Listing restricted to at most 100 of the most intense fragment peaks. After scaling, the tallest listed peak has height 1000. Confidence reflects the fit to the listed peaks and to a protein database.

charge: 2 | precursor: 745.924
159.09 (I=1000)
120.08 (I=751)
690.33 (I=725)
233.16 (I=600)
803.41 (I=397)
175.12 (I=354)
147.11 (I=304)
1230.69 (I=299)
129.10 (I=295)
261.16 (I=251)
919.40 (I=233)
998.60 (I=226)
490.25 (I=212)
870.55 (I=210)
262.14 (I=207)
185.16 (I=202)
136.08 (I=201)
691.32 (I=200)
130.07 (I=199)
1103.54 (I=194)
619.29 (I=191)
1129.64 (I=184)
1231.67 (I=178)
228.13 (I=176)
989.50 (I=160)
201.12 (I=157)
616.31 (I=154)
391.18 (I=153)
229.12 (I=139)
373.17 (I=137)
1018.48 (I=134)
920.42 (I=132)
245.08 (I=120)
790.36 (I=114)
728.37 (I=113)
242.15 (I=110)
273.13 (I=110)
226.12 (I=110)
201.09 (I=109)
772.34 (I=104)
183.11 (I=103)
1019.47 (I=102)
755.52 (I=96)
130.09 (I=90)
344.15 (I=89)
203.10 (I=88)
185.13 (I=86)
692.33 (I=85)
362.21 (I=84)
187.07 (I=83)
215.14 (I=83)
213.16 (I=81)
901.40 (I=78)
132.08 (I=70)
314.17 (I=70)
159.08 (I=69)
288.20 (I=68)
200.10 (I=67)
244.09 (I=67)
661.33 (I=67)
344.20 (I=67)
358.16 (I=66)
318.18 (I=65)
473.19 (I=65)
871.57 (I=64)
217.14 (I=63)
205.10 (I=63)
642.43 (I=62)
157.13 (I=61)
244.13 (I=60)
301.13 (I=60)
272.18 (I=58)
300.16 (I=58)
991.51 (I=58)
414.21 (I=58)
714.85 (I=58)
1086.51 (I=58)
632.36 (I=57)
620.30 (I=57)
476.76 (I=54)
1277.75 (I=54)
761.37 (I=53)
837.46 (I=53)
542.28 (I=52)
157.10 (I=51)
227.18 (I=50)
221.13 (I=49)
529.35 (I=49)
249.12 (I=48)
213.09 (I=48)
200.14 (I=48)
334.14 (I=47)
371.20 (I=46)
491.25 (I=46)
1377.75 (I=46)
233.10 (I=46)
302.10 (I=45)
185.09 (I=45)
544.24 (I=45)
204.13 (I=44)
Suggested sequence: IFTMQDLLQLIR (0.99)
Chemical formula: C68H115N17O18S | Theoretical neutral mass: 1489.8327 Da | Matched intensity: 25% | Backbone bonds with an ion: 10 of 11 | Measured neutral mass: 1489.833 Da | Order taken from the database: Q9-L10
What each peak is: 120.08: imm F, 175.12: y1, 233.16: a2, 261.16: b2, 288.20: y2, 344.20: b3-H2O, 362.21: b3, 529.35: y4, 642.43: y5, 755.52: y6, 870.55: y7, 998.60: y8, 1129.64: y9, 1230.69: y10, 1377.75: y11
Another precursor seems to contribute: LFGEDEVEVLNWLAEVEDK (3+, m/z 745.36): 147.11: y1, 262.14: y2, 318.18: b3, 391.18: y3, 490.25: y4, 619.29: y5, 690.33: y6, 790.36: b7, 803.41: y7, 989.50: y8, 1018.48: b9, 1103.54: y9

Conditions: Experimental condition: strain: H9c2. Proteolytic enzyme: trypsin. Fragment ions were generated by HCD.